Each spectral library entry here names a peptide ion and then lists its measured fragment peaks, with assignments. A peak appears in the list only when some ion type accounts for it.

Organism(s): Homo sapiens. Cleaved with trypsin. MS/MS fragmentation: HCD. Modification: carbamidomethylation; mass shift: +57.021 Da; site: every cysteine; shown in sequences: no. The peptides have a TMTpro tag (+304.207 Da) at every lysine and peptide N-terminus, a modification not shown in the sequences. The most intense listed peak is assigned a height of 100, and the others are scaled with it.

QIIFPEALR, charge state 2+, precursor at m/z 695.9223
120.081 24 F immonium
158.092 14 y1-NH3
175.119 100 y1
227.102 22 internal-PE
271.176 12 y2-NH3
288.203 10 y2
298.139 28 internal-PEA
305.215 14 cleaved tag
342.214 10 y3-NH3
359.240 55 y3
405.279 13 a1
411.223 10 internal-PEAL
433.274 62 b1
518.364 13 a2
546.358 62 b2
568.308 29 y5-NH3
585.334 36 y5
659.442 66 b3
715.375 17 y6-NH3
732.402 26 y6
778.514 10 a4
806.510 54 b4
845.486 30 y7
958.570 34 y8
P(correct): 99%

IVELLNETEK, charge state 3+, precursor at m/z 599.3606
203.102 3 internal-ET-CO
213.087 2 internal-ET-H2O
216.098 4 internal-NE-CO
226.082 8 internal-NE-H2O
228.134 5 internal-LN
231.097 2 internal-ET
244.093 8 internal-NE
281.680 3 y2-H2O^2
305.215 8 cleaved tag
390.305 7 a1
418.299 25 b1
451.321 41 y1
517.368 22 b2
562.353 7 y2-H2O
580.363 32 y2
618.416 6 a3
646.410 100 b3
681.411 27 y3
731.499 7 a4
741.484 4 b4-H2O
759.494 73 b4
792.443 4 y4-H2O
810.453 6 y4
844.585 2 a5
872.578 15 b5
907.469 3 y5-NH3
924.495 6 y5
986.620 3 b6
P(correct): 99%

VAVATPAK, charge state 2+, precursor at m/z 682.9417
305.215 26 cleaved tag
376.288 25 a1
404.283 51 b1
451.320 32 y1
475.320 52 b2
522.357 6 y2
546.396 9 a3
574.389 42 b3
619.410 100 y3
645.426 42 b4
702.444 9 y4-H2O
718.478 6 a5
720.458 29 y4
728.463 7 b5-H2O
746.473 43 b5
791.495 23 y5
890.563 9 y6
914.564 6 b7
961.601 16 y7
P(correct): 99%

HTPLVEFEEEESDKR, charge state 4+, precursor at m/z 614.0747
110.071 27 H immonium
120.081 27 F immonium
175.119 22 y1
183.149 64 internal-PL-CO
211.144 46 internal-PL
221.641 35 b1^2
263.159 19 b2-H2O^2
272.165 30 b2^2
304.215 56 y2^2
311.686 44 b3-H2O^2
368.228 27 b4-H2O^2
377.233 47 b4^2
414.280 25 a1
442.275 100 b1
525.313 23 b2-H2O
543.322 81 b2
598.807 25 y7^2
607.421 21 y2
663.324 25 y8^2
736.862 40 y9^2
737.363 45 y9^2 M+1
801.383 49 y10^2
801.885 58 y10^2 M+1
850.917 47 y11^2
P(correct): 99%